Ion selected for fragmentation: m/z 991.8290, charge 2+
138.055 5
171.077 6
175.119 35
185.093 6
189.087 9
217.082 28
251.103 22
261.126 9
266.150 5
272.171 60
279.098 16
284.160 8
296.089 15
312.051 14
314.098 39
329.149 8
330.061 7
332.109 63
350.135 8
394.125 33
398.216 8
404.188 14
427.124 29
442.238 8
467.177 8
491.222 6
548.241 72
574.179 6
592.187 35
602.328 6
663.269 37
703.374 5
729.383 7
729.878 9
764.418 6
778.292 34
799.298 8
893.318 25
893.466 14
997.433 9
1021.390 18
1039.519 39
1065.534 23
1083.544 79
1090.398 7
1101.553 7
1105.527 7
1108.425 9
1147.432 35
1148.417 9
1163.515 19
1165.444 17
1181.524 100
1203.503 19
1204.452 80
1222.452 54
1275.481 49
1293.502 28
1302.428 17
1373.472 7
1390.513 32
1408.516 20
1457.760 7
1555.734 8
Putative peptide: SEDYDAGGS[Phospho]QDDDGSNDR
Estimated probability: 99%
Modifications: phosphorylation on S9; Formula: C71H104N23O42P; Monoisotopic mass: 1981.6447 Da; Precursor error: -0.6 ppm; Explained intensity: 50%; Bond coverage: 12 of 17; Neutral mass: 1981.643 Da; Stretches of unproven order: S1-E2, Y4-D5, G7-S9, N16-D17
Assignments:
y1	175.12
a2	189.09
b2	217.08
internal-DY-28	251.10
internal-DY	279.10
b3-18	314.10
b3	332.11
internal-YDA	350.14
internal-DYD	394.13
y3	404.19
y4	491.22
y5	548.24
b5-18	592.19
y6	663.27
y7	778.29
y8	893.32
y9	1021.39
y10-98	1090.40
y11-98	1147.43
y12-98	1204.45
y13-98	1275.48
y12	1302.43
y13	1373.47
y14-98	1390.51

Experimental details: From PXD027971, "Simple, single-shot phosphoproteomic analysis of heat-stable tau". Organisms in this study: Macaca mulatta and Rattus norvegicus. Recorded for this sample: material: dorsolateral prefrontal cortex; time: 25.3 years of age; age group: aged; extract: heat-stable fraction, TiO2 phosphopeptide enrichment. Proteins were proteolysed with trypsin. The experiment used Q Exactive as its mass spectrometer.